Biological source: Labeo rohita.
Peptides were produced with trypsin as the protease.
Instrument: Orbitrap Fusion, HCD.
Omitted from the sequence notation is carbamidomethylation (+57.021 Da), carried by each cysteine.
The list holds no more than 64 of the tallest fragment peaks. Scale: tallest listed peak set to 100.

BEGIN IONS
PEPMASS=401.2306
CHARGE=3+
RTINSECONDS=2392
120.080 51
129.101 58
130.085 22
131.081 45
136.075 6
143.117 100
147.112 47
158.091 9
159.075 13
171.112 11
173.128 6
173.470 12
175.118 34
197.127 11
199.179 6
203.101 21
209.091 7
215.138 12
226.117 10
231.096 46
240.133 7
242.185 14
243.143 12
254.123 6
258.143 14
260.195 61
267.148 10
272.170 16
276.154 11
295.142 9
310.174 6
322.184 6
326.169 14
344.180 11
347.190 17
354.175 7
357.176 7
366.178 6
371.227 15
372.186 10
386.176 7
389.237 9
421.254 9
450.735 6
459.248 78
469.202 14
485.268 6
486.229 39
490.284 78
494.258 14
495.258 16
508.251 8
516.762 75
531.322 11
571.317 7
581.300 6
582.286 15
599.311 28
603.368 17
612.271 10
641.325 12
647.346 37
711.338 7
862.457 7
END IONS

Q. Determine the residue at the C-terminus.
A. Lysine [K].

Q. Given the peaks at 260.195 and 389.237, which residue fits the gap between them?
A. The step is 129.042; glutamate (E) has residue mass 129.043 and matches it.

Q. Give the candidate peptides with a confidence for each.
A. NKENLITELK (99%)

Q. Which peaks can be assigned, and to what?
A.
- 129.10: y1-H2O
- 130.09: y1-NH3
- 147.11: y1
- 226.12: b2-NH3
- 242.19: y2-H2O
- 243.14: b2
- 260.20: y2
- 326.17: internal ITE-H2O
- 344.18: internal ITE
- 354.18: b3-H2O
- 357.18: internal ENL
- 371.23: y3-H2O
- 372.19: b3
- 389.24: y3
- 469.20: b4-NH3
- 485.27: internal KENL
- 486.23: b4
- 490.28: y4
- 571.32: a5
- 581.30: b5-H2O
- 582.29: b5-NH3
- 599.31: b5
- 603.37: y5

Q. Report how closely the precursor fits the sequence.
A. Error in ppm: -1.2 (calculated m/z 401.2311).

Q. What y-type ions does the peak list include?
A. y1, y2, y3, y4 and y5.

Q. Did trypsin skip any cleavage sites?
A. 1 skipped, after K2.